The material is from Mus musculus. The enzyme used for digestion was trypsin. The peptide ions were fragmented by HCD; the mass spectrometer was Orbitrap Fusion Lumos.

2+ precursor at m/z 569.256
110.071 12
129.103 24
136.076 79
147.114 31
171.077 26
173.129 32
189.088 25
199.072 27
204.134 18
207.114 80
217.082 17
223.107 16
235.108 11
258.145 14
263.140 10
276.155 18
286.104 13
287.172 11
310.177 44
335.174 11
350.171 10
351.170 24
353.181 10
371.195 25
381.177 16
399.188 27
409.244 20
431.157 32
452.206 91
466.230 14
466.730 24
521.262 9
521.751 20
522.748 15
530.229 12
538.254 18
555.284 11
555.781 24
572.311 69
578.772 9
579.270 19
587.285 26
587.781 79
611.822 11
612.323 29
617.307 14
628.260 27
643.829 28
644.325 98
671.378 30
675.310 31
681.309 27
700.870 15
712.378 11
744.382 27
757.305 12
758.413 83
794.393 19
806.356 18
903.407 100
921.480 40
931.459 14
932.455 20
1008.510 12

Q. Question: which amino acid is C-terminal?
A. K = lysine.

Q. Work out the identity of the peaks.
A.
110.071 Imm-H
129.103 y1-H2O
147.114 y1
207.114 a2
235.108 b2
258.145 y2-H2O
276.155 y2
452.206 y7 2+
538.254 y4
628.260 internal-PMHFD
675.310 y5
806.356 y6
903.407 y7

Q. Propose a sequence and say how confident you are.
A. SFPMHFDEK, secure, 99%